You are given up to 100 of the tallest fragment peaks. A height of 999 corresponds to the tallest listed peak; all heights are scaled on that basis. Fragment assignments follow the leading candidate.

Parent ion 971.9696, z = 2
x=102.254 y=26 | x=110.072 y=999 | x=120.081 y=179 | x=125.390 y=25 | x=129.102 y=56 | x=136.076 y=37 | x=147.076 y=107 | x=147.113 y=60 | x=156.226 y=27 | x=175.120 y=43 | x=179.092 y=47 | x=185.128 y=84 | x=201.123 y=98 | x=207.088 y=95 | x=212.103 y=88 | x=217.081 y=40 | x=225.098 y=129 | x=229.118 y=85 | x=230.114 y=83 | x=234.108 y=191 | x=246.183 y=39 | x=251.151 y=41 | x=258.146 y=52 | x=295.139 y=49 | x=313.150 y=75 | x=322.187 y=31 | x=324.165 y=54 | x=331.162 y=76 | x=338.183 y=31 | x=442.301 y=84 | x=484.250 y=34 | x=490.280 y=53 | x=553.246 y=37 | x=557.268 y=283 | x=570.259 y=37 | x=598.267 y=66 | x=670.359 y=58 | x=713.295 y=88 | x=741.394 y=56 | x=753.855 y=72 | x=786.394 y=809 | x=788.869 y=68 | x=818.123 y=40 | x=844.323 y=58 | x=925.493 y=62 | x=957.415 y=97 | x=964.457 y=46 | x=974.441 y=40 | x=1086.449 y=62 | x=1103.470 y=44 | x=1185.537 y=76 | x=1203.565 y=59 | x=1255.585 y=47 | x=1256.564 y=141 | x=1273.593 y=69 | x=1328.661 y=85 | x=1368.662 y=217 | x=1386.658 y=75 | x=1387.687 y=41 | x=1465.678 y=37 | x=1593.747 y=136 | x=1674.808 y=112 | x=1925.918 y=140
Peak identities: y1 at 147.076, y2 at 234.108, y5 at 557.268, y6 at 670.359, y7 at 741.394, y12 at 1328.661, b2 at 230.114, b3 at 331.162, b8 at 974.441, b9 at 1103.470, b11 at 1273.593, b12 at 1386.658, y2-NH3 at 217.081, b2-H2O at 212.103, b3-H2O at 313.150, b5-NH3 at 598.267, b6-NH3 at 713.295, b7-NH3 at 844.323, b8-NH3 at 957.415, b9-NH3 at 1086.449, b10-NH3 at 1185.537, b11-H2O at 1255.585, b11-NH3 at 1256.564, b12-H2O at 1368.662, b13-NH3^2 at 753.855, b14-NH3 at 1593.747, internal AL at 185.128, internal EV-CO at 201.123, internal HS-H2O at 207.088, internal HS at 225.098, internal EV at 229.118, internal LH at 251.151, internal ALH at 322.187, internal HSV at 324.165, internal LHS at 338.183, Imm-H at 110.072, Imm-F at 120.081
Likeliest peptide: QTTFHDMIEVALHSVSQ (confidence 0.99)
Calculated monoisotopic mass: 1941.9255 Da | Mass error: -0.4 ppm | Cleavages seen: 10 of 16 | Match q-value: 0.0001 | Source protein: Purine nucleoside phosphorylase DeoD-type (deoD, O34925) | Location: 217-233 | Taxon: Bacillus subtilis | Measured neutral mass: 1941.925 Da

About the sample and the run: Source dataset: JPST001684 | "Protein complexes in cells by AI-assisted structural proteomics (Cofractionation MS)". The analysed material came from Bacillus subtilis subsp. subtilis str. 168. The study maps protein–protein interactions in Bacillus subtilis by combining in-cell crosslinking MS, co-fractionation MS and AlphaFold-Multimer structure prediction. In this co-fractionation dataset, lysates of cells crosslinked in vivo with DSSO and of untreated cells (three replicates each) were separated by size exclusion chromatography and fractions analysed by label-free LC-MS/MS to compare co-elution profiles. The proteins underwent trypsin digestion. For these measurements the instrument was Q Exactive.